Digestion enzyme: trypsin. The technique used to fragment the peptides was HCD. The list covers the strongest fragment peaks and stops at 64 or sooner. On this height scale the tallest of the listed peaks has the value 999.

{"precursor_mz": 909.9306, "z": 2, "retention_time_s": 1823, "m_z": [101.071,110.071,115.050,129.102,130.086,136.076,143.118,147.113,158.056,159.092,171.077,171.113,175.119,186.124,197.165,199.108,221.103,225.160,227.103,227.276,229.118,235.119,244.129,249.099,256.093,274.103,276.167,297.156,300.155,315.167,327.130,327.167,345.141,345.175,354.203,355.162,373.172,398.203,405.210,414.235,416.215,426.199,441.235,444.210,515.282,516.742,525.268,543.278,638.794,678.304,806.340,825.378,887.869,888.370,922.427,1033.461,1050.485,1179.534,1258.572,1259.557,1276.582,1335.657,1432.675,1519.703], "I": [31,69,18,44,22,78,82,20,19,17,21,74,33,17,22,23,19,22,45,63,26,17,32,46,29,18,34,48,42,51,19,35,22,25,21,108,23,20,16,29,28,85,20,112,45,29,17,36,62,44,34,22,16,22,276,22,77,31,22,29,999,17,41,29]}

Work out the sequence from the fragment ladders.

The precursor ion (m/z 909.9306, charge 2+) has a neutral mass of 1817.847 Da.

y series, C-terminal residue first, counted from water plus a proton (19.018):
y1 175.119: +156.101 = R
y2 276.167: +101.048 = T
y3 405.210: +129.043 = E
y? 678.304: +273.094 = tentatively S + W, order unknown
y? 825.378: +147.074 = F
y? 922.427: +97.049 = P
y? 1050.485: +128.058 = Q
y? 1179.534: +129.049 = E
y? 1276.582: +97.048 = P
y? 1432.675: +156.093 = tentatively R, or G + V, order unknown
y? 1519.703: +87.028 = S
MH+ minus the last y ion: 299.15 = tentatively L/I + W, order unknown

We read the b series from the N-terminus, starting from a proton (1.007):
b2 171.113: +170.106 = tentatively A + V, or G + L/I, order unknown
b3 300.155: +129.042 = E
b5 444.210: +144.055 = tentatively G + S, order unknown
b6 543.278: +99.068 = V

b 444.210 plus y 1432.675 differs from the neutral mass plus two protons by 57.02 = G

These singly charged ions give only part of the sequence: (170.106 Da)ESGVPEQPF(273.094 Da)ETR.

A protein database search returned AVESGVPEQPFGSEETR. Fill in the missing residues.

170.106 = AV (calculated 170.106)
273.094 = GSE (calculated 273.096)
Whole peptide: calculated 1817.843 Da, measured 1817.847.

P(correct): 99%
Fragment ions:
m/z 101.071: Imm-Q
m/z 143.118: a2
m/z 171.113: b2
m/z 175.119: y1
m/z 199.108: int PE-CO
m/z 227.103: int PE
m/z 229.118: int VE
m/z 244.129: int SGV
m/z 256.093: int ESG-H2O
m/z 274.103: int ESG
m/z 276.167: y2
m/z 300.155: b3
m/z 355.162: int PEQ
m/z 373.172: int VESG
m/z 405.210: y3
m/z 416.215: a5
m/z 426.199: b5-H2O
m/z 444.210: b5
m/z 515.282: a6
m/z 516.742: y9-H2O++
m/z 525.268: b6-H2O
m/z 543.278: b6
m/z 638.794: y11++
m/z 678.304: y6
m/z 825.378: y7
m/z 922.427: y8
m/z 1033.461: y9-NH3
m/z 1050.485: y9
m/z 1179.534: y10
m/z 1258.572: y11-H2O
m/z 1259.557: y11-NH3
m/z 1276.582: y11
m/z 1432.675: y13
m/z 1519.703: y14